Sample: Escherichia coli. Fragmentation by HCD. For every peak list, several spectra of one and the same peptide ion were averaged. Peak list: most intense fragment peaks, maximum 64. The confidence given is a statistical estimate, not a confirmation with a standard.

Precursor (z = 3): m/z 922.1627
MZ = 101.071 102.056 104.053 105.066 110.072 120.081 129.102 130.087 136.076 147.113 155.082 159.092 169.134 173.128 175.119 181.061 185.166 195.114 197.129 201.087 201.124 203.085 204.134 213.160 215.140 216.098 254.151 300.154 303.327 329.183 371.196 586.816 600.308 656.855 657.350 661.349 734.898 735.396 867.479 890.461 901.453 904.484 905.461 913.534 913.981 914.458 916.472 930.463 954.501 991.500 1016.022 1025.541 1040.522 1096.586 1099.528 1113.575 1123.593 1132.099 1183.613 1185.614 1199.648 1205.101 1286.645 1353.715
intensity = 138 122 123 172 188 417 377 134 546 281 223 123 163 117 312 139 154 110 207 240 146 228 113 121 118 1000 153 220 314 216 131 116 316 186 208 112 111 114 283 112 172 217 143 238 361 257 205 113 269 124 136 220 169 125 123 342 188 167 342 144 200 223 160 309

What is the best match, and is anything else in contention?
#1 EAVALC[Carbamidomethyl]KEQGLLVGLASASPLHMLEK	confident, 98%

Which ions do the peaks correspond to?
147.11 = y_1 | 657.35 = y_5 | 329.18 = y_5++ | 867.48 = y_7 | 954.50 = y_8 | 1025.54 = y_9 | 1183.61 = y_11 | 1353.72 = y_13 | 201.09 = b_2 | 300.15 = b_3 | 371.20 = b_4 | 901.45 = b_8 | 1199.65 = b_11 | 600.31 = b_11++ | 656.86 = b_12++ | 734.90 = b_14++ | 129.10 = y_1-H2O | 130.09 = y_1-NH3 | 1132.10 = y_21-H2O++ | 102.06 = a_1 | 916.47 = p-NH3+++ | 101.07 = imm. Q | 104.05 = imm. M | 110.07 = imm. H | 735.40 = b_14++ 13C

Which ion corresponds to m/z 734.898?
mz=734.898; ion=b_14++; description=the first 14 residues (EAVALCKEQGLLVG), charge 2+

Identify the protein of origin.
Hexitol phosphatase B (hxpB, P77247), residues 99 to 124.

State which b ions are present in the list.
b2, b3, b4, b8, b11, b12 and b14.

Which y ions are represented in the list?
y1, y5, y7, y8, y9, y11 and y13.